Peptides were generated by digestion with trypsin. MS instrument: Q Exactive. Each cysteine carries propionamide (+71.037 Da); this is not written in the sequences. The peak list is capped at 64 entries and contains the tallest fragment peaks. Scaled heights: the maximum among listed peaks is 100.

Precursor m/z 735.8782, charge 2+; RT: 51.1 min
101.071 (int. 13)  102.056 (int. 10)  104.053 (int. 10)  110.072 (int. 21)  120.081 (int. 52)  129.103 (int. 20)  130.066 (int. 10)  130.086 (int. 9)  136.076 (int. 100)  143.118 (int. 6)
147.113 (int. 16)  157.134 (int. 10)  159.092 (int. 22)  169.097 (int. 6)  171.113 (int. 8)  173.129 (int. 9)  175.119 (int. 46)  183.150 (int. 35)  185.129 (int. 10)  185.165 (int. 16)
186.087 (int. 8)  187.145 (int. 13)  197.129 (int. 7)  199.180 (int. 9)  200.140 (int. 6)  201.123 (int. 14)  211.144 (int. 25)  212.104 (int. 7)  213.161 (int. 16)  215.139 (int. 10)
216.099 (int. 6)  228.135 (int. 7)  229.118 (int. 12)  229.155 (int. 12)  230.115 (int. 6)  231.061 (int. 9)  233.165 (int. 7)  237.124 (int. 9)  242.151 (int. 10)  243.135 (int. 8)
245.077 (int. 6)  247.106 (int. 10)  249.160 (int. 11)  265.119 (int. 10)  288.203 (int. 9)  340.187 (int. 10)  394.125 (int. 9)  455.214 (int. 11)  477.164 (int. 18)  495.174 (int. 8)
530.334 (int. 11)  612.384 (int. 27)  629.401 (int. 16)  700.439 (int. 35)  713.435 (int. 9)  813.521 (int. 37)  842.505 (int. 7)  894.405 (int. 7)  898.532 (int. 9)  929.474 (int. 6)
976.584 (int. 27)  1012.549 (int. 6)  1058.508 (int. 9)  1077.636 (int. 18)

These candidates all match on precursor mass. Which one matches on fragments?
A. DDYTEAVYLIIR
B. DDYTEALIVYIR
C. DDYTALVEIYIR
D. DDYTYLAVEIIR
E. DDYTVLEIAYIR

Option D. Totals of matched b and y ions: 7 for A, 7 for B, 7 for C, 11 for D and 7 for E.

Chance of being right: 99%
Peak annotations:
m/z 175.119: y(1) +R
m/z 288.203: y(2) +I
m/z 530.334: y(4) +EI
m/z 629.401: y(5) +V
m/z 700.439: y(6) +A
m/z 813.521: y(7) +L
m/z 976.584: y(8) +Y
m/z 1077.636: y(9) +T
m/z 231.061: b(2) +DD
m/z 394.125: b(3) +Y
m/z 495.174: b(4) +T
m/z 477.164: b(4)-H2O
m/z 102.056: Imm-E
m/z 136.076: Imm-Y